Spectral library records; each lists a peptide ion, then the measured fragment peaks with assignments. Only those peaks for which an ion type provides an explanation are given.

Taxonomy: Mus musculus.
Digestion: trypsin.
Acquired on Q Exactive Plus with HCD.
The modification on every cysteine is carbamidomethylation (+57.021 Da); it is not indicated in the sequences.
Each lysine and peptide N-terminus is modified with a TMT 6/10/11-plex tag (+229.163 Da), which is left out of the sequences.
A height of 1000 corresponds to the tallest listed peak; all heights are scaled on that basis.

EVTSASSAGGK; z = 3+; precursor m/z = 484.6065
* pk 230.169 1000 tag ion
* pk 331.217 99 a1
* pk 359.211 227 b1
* pk 376.274 232 y1
* pk 433.296 221 y2
* pk 458.279 118 b2
* pk 490.317 635 y3
* pk 541.316 55 b3-18
* pk 559.327 129 b3
* pk 561.355 123 y4
* pk 628.348 222 b4-18
* pk 646.361 232 b4
* pk 648.387 46 y5
* pk 699.388 59 b5-18
* pk 717.396 122 b5
* pk 786.415 90 b6-18
* pk 804.426 38 b6
* pk 873.446 63 b7-18
Confidence: 0.99

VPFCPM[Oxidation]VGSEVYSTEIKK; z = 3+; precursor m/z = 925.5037
* pk 120.081 46 immonium F
* pk 133.043 67 immonium C(cam)
* pk 136.075 80 immonium Y
* pk 217.133 121 internal PF-28
* pk 230.169 1000 tag ion
* pk 245.095 111 internal PM[Oxidation]
* pk 245.128 133 internal PF
* pk 301.243 520 a1
* pk 329.237 727 b1
* pk 344.163 44 internal PM[Oxidation]V
* pk 376.274 188 y1
* pk 405.158 190 internal PFC
* pk 423.811 53 y3(2+)
* pk 488.332 26 y4(2+)
* pk 538.855 37 y5(2+)
* pk 545.363 31 a3
* pk 573.358 66 b3
* pk 582.370 50 y6(2+)
* pk 663.902 60 y7(2+)
* pk 705.394 54 a4
* pk 713.437 33 y8(2+)
* pk 713.939 38 y8(2+)+i
* pk 733.387 217 b4
* pk 733.530 96 y2
* pk 821.477 26 y10(2+)
* pk 846.614 58 y3
* pk 849.982 73 y11(2+)
* pk 899.515 35 y12(2+)
* pk 904.170 155 prec-64(3+)
* pk 904.505 375 prec-64(3+)+i
* pk 975.657 31 y4
* pk 989.562 107 y14-64(2+)
* pk 1021.557 43 y14(2+)
* pk 1022.061 70 y14(2+)+i
* pk 1076.704 53 y5
* pk 1163.736 106 y6
* pk 1191.641 68 y17-64(2+)
* pk 1192.139 131 y17-64(2+)+i
* pk 1223.638 38 y17(2+)
* pk 1326.799 87 y7
* pk 1425.870 30 y8
* pk 1698.954 40 y11
* pk 1699.963 48 y11+i
Confidence: 0.99

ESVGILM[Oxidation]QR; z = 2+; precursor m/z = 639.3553
* pk 101.071 27 immonium Q
* pk 112.087 33 immonium R-17
* pk 158.092 45 y1-17
* pk 175.118 194 y1
* pk 230.169 480 tag ion
* pk 286.150 57 y2-17
* pk 303.177 42 y2
* pk 331.217 66 a1
* pk 359.211 110 b1
* pk 446.243 63 b2
* pk 517.316 46 a3
* pk 545.311 36 b3
* pk 602.333 127 b4
* pk 607.357 1000 prec-64(2+)
* pk 669.402 32 y6-64
* pk 687.422 76 a5
* pk 715.416 146 b5
* pk 800.506 24 a6
* pk 828.500 77 b6
* pk 855.500 64 y8-64
* pk 911.536 28 b7-64
Confidence: 0.99

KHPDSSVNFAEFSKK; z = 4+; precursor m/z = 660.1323
* pk 110.071 156 immonium H
* pk 120.081 661 immonium F
* pk 230.169 1000 tag ion
* pk 294.217 80 b1(2+)
* pk 362.746 154 b2(2+)
* pk 376.274 370 y1
* pk 468.786 237 b4(2+)
* pk 484.319 70 y4(2+)
* pk 587.427 72 b1
* pk 662.373 84 b8(2+)
* pk 714.913 56 y8(2+)
* pk 724.486 54 b2
* pk 851.478 61 y11(2+)
* pk 957.517 60 y13(2+)
Confidence: 0.98

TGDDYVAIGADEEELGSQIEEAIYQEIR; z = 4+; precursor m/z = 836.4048
* pk 101.071 75 immonium Q
* pk 102.055 65 immonium E
* pk 136.075 451 immonium Y
* pk 157.133 105 internal AI-28
* pk 158.092 59 y1-17
* pk 171.112 72 internal VA
* pk 175.119 328 y1
* pk 185.127 70 internal AI
* pk 187.071 47 internal AD
* pk 215.138 57 internal EL-28
* pk 216.097 72 internal SQ
* pk 217.081 46 internal DE-28
* pk 225.123 49 internal EL-18
* pk 230.170 52 tag ion
* pk 231.097 44 internal EE-28
* pk 241.081 138 internal EE-18
* pk 242.149 89 internal QI
* pk 243.133 86 internal EL
* pk 244.092 96 internal GAD
* pk 245.076 190 internal DE
* pk 258.108 48 internal QE
* pk 259.092 230 internal EE
* pk 273.118 66 internal GSQ
* pk 288.202 295 y2
* pk 292.128 76 internal YQ
* pk 330.129 52 internal EEA
* pk 354.165 43 internal EEL-18
* pk 357.176 55 internal IGAD
* pk 372.175 55 internal EEL
* pk 373.134 64 internal GADE
* pk 374.118 110 internal DEE
* pk 386.202 46 internal LGSQ
* pk 388.134 43 internal EEE
* pk 417.244 120 y3
* pk 421.170 51 internal YQE
* pk 503.159 54 internal DEEE
* pk 503.265 122 b3
* pk 545.303 188 y4
* pk 618.292 725 b4
* pk 708.366 462 y5
* pk 753.360 73 a5
* pk 781.354 1000 b5
* pk 821.449 208 y6
* pk 852.427 107 a6
* pk 880.422 493 b6
* pk 892.486 221 y7
* pk 923.465 51 a7
* pk 951.459 734 b7
* pk 1021.529 191 y8
* pk 1064.543 155 b8
* pk 1150.571 274 y9
* pk 1263.656 115 y10
* pk 1535.769 80 y13
* pk 1536.768 82 y13+i
Confidence: 0.99

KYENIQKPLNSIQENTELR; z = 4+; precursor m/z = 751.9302
* pk 136.075 85 immonium Y
* pk 158.092 123 y1-17
* pk 175.118 510 y1
* pk 230.169 1000 tag ion
* pk 271.176 80 y2-17
* pk 288.202 513 y2
* pk 294.217 104 b1(2+)
* pk 440.269 254 b3(2+)
* pk 497.290 281 b4(2+)
* pk 531.329 230 b7(3+)
* pk 553.831 117 b5(2+)
* pk 587.426 92 b1
* pk 601.373 104 b9(3+)
* pk 617.862 165 b6(2+)
* pk 632.335 153 y5
* pk 639.388 127 b10(3+)
* pk 668.401 140 b11(3+)
* pk 668.733 229 b11(3+)+i
* pk 747.674 196 prec-17(4+)
* pk 747.925 193 prec-17(4+)+i
* pk 748.779 87 b13(3+)
* pk 761.375 86 y6
* pk 796.490 148 b7(2+)
* pk 889.435 235 y7
* pk 993.576 118 b4
* pk 1089.549 128 y9
* pk 1203.593 83 y10
* pk 1413.726 184 y12
Confidence: 0.99